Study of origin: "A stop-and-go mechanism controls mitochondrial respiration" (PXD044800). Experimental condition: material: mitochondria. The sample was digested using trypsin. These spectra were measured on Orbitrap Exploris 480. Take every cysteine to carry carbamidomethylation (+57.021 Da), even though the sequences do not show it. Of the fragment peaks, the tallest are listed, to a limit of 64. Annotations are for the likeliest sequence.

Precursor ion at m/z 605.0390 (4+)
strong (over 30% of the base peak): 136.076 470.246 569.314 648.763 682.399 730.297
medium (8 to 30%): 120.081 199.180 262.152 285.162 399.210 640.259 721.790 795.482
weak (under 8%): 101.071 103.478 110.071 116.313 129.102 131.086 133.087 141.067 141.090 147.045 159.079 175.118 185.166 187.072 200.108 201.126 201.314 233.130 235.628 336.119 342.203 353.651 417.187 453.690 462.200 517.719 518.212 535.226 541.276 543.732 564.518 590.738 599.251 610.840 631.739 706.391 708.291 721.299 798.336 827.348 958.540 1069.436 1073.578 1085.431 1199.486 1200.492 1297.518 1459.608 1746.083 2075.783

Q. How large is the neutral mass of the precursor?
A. 2416.127 Da = 4 × (m/z − 1.00728).

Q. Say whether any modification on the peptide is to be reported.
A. No reportable modification.

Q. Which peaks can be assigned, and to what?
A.
101.071,immonium Q
110.071,immonium H
120.081,immonium F
136.076,immonium Y
175.118,y1+
187.072,internal-DA
200.108,y3++
233.130,a2+
235.628,y4++
262.152,y2+
285.162,y5++
399.210,y3+
470.246,y4+
535.226,b9++
569.314,y5+
590.738,b10-NH3++
599.251,b10++
682.399,y6+
721.299,b12-H2O++
721.790,b12-NH3++
730.297,b12++
795.482,y7+
827.348,b7+
958.540,y8+
1069.436,b9+
1073.578,y9+
1459.608,b12+

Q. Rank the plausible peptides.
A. YPDAQHDQNQFDYLLVAHSR
Match probability: 0.99

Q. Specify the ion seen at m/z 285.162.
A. Peak m/z 285.162 -> y5++: the last 5 residues (VAHSR), charge 2+.

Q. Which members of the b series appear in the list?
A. b7, b9, b10 and b12.